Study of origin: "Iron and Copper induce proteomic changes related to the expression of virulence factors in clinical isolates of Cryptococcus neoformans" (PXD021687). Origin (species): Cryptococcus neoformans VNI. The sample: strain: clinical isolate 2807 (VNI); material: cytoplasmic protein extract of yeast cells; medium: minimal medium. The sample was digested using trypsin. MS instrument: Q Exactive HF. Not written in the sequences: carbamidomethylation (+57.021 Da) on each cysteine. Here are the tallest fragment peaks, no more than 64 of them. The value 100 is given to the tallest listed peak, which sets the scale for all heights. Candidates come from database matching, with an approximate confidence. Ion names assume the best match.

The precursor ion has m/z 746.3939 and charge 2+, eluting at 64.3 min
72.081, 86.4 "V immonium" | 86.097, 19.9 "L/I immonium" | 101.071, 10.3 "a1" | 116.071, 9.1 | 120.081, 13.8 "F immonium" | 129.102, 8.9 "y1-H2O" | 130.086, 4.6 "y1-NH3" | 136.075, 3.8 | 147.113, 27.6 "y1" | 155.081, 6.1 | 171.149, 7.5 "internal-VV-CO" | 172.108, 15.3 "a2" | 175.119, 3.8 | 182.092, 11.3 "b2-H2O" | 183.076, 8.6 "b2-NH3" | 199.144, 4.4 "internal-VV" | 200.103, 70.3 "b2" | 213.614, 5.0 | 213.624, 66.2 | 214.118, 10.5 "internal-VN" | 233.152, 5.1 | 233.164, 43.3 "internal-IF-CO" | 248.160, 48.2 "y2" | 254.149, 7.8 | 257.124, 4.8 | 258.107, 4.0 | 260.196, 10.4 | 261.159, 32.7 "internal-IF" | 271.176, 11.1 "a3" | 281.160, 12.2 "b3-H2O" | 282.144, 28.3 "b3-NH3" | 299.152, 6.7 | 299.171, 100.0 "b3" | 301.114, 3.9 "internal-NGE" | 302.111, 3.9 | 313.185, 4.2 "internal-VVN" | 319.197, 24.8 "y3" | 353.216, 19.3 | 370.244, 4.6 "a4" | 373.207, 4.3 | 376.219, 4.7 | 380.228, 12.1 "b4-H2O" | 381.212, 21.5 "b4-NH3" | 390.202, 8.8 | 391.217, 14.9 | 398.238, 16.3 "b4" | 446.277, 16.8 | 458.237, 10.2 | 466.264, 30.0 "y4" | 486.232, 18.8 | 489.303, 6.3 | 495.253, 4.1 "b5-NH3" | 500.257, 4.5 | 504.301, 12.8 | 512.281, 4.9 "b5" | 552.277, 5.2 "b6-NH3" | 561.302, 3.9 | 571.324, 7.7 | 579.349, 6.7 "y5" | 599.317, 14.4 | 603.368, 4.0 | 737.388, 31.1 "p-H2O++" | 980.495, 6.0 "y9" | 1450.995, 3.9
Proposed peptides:
1. QAVVNGENTIFATK, 0.99
Modifications: none
Precursor error: +0.2 ppm
Explained intensity: 72%
Bond coverage: 9 of 13
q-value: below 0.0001
From protein: Iron-sulfur cluster biogenesis chaperone, mitochondrial (CNAG_05199, J9VPF5)
Protein positions: 95-108
Species: Cryptococcus neoformans
Neutral mass: 1490.773 Da
Order taken from the database: Q1-A2, G6-T9